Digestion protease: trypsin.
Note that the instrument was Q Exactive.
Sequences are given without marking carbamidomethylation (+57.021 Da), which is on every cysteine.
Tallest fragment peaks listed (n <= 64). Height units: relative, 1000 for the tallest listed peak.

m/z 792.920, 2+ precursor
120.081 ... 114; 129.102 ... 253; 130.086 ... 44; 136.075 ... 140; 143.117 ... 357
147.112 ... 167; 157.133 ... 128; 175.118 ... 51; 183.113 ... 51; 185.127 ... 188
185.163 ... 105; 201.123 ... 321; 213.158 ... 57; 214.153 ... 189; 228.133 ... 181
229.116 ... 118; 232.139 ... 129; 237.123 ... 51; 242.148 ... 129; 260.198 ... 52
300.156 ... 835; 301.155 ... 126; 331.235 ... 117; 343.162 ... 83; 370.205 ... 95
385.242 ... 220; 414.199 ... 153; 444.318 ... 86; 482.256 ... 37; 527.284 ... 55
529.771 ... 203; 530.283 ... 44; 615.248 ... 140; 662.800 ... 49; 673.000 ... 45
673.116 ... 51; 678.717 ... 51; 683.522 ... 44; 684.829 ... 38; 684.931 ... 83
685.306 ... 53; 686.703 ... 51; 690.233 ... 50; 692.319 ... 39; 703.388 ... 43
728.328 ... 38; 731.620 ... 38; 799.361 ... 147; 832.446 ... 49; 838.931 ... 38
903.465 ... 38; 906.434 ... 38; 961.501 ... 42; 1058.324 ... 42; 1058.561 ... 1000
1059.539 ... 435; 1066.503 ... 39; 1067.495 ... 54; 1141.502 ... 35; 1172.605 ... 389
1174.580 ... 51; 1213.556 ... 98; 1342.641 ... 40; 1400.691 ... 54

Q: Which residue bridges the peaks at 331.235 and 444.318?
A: The spacing comes out at 113.083. That corresponds to leucine or isoleucine (L/I), residue mass 113.084.

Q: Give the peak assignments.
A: y9 1058.561 | b3 300.156 | y10 1172.605 | int. DI-CO 201.123 | y1-H2O 129.102 | y9^2 529.771 | b2 185.127 | int. IN 228.133 | y1 147.112 | int. ADIN 414.199 | int. PECEV 615.248 | a2 157.133 | int. DI 229.116 | y3 331.235 | int. VI-CO 185.163 | y4 444.318 | int. DIN 343.162 | int. VI 213.158 | b5 527.284 | y12 1400.691 | y2 260.198 | y7 832.446 | y1-NH3 130.086 | y8 961.501 | int. PECEVI 728.328 | b10 1141.502

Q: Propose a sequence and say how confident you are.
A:
#1 IADINPECEVIALK: secure

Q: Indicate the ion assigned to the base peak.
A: At m/z 1058.561: y9, corresponding to the last 9 residues (PECEVIALK), charge 1+.

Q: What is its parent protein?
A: tRNA threonylcarbamoyladenosine dehydratase (tcdA, O32037), residues 85 to 98.

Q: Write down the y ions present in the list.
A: y1, y2, y3, y4, y7, y8, y9, y10 and y12.